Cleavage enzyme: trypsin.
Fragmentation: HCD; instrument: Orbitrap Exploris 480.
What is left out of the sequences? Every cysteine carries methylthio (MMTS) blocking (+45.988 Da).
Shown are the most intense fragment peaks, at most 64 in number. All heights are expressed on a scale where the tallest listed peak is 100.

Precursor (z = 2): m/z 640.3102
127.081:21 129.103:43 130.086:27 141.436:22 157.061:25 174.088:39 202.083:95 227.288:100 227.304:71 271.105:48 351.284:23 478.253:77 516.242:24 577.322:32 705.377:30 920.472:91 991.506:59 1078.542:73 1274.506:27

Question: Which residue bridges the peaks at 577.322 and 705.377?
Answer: Gap: 128.055 | Match: glutamine (Q) | Residue mass: 128.059

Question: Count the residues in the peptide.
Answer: Residue count: 12.

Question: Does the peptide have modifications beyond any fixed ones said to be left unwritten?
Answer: No, there is none to report.

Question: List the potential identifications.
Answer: NSSASQQVTTEK
P(correct): 0.99

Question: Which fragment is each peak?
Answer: 478.253: y4; 577.322: y5; 705.377: y6; 920.472: y8; 991.506: y9; 1078.542: y10; 202.083: b2; 129.103: y1-H2O; 130.086: y1-NH3; 271.105: b3-H2O; 174.088: a2